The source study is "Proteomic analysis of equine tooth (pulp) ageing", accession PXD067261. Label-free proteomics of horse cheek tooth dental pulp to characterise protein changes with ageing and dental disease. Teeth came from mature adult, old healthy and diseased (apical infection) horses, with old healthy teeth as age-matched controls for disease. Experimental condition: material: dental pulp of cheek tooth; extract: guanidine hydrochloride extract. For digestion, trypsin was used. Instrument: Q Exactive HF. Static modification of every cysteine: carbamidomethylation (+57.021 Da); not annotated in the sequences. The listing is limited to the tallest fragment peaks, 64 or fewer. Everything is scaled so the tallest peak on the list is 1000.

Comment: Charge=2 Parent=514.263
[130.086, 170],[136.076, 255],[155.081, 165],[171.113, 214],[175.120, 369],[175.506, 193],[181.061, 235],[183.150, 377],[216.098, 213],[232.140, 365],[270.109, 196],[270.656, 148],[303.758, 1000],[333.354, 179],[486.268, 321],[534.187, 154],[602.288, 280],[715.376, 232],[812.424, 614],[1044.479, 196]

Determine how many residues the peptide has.
The peptide is 10 residues long.

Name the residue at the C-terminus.
Arginine, R.

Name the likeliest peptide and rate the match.
SQPLASPDGR
How sure: 99%

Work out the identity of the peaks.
{"y1": 175.120, "y2": 232.140, "y6": 602.288, "y7": 715.376, "y8": 812.424, "b2": 216.098, "int PDG": 270.109}

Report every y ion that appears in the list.
y1, y2, y6, y7 and y8.

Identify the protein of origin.
Utrophin (UTRN, A0A9L0R0C1), residues 1402 to 1411.